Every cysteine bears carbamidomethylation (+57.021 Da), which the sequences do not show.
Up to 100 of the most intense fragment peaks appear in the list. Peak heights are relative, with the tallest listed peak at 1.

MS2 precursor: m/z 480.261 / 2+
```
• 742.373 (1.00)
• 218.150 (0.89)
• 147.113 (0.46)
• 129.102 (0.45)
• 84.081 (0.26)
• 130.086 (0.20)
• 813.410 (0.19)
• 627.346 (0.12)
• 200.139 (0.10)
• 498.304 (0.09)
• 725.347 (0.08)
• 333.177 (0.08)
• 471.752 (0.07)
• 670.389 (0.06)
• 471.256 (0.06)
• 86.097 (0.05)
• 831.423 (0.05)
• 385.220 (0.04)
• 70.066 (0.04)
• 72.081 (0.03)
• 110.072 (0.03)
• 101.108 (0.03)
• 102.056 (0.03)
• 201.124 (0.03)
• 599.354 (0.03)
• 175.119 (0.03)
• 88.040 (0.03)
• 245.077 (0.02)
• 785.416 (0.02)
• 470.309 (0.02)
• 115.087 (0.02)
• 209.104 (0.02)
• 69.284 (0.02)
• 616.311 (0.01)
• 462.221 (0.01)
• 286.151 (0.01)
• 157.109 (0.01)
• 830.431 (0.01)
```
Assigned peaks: 72.081 Imm-V, 84.081 Imm-K-NH3, 86.097 Imm-L/I, 88.040 Imm-D, 101.108 Imm-K, 102.056 Imm-E, 129.102 y1-H2O, 130.086 y1-NH3, 147.113 y1, 200.139 y2-H2O, 201.124 y2-NH3, 218.150 y2, 245.077 internal-ED, 286.151 b2, 333.177 y3, 385.220 b3, 462.221 y4, 470.309 a4, 471.256 prec-H2O^2, 471.752 prec-NH3^2, 498.304 b4, 599.354 a5, 627.346 b5, 725.347 b6-NH3, 742.373 b6, 785.416 a7, 813.410 b7
Leading candidate: REVIEDAK
Confidence in the match: secure
Close rivals: -
Calculated mass: 958.5084 Da; Cleavages seen: 6 of 7

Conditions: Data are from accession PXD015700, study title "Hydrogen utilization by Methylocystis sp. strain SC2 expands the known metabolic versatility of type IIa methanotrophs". Source organism: Methylocystis hydrogenophila. Sample details: strain: SC2; material: cells. The protease used was trypsin. MS instrument: Q Exactive.